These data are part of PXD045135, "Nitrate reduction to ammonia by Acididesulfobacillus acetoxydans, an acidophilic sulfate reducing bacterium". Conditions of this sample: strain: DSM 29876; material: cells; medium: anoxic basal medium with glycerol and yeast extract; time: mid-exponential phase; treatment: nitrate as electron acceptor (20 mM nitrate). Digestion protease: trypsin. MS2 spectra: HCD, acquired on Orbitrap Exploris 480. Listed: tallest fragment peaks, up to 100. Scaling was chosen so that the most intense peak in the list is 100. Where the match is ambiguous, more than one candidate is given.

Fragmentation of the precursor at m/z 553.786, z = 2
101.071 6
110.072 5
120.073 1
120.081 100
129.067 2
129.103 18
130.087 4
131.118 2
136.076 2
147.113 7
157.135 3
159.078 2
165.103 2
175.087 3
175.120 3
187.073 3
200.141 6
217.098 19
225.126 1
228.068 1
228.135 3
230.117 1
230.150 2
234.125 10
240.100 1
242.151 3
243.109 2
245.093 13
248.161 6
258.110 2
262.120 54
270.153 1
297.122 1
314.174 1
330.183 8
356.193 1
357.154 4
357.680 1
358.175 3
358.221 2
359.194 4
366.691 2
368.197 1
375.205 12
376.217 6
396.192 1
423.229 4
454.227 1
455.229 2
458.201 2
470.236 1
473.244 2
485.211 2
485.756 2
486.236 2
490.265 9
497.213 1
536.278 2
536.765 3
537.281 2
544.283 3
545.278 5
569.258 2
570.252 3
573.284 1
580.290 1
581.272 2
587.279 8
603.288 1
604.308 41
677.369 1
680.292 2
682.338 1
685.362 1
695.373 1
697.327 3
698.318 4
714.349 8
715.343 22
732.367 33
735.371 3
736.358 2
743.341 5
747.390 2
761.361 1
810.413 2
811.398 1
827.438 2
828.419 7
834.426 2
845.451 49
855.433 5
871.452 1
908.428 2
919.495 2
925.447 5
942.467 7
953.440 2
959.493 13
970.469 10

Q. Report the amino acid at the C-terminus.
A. K, lysine.

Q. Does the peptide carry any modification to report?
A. No, nothing to report.

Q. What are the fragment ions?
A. {"101.071": "Imm-Q", "120.081": "Imm-F", "129.103": "y1-H2O", "130.087": "y1-NH3", "147.113": "y1", "200.141": "internal NL-CO", "228.135": "internal NL", "230.117": "internal QT", "230.150": "y2-H2O", "234.125": "a2", "242.151": "internal LQ", "243.109": "internal QN", "245.093": "b2-NH3", "248.161": "y2", "262.120": "b2", "356.193": "internal NLQ", "357.154": "internal QNN", "357.680": "y6-H2O²⁺", "358.175": "b3-NH3", "359.194": "y3-NH3", "366.691": "y6²⁺", "375.205": "b3", "376.217": "y3", "423.229": "y7²⁺", "458.201": "internal NNQT", "470.236": "internal NLQN", "485.211": "internal QNNQ", "486.236": "b4-NH3", "490.265": "y4", "545.278": "precursor-NH3²⁺", "587.279": "y5-NH3", "604.308": "y5", "715.343": "y6-NH3", "732.367": "y6", "827.438": "y7-H2O", "828.419": "y7-NH3", "845.451": "y7", "942.467": "y8-NH3", "959.493": "y8"}

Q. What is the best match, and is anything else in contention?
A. FNLQNNQTK - firm, 99%

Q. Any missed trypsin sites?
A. None.

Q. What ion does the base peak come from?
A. Identity of m/z 120.081: Imm-F - the immonium ion of phenylalanine.

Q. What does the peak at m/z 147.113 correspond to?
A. m/z 147.113 represents y1, namely the last residue (K), charge 1+.

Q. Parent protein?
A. Flagellin (DEACI_2053, A0A8S0Y4S5), residues 16 to 24.